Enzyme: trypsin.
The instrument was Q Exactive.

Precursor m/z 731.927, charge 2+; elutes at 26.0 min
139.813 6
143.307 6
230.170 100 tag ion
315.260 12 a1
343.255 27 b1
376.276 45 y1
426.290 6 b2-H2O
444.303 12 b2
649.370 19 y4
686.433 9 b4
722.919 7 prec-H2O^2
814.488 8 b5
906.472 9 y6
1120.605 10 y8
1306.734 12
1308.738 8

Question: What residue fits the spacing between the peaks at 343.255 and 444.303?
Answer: gap=101.048; residue=threonine (T); residue mass=101.048

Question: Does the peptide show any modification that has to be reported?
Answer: Yes, the peptide is modified: a TMT 6/10/11-plex tag on the N-terminus and a TMT 6/10/11-plex tag on K9.

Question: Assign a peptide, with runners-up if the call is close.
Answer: [+229.1629]-ITLEQTGDK[+229.1629]
Confidence: 99%

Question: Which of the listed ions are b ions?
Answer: b1, b2, b4 and b5.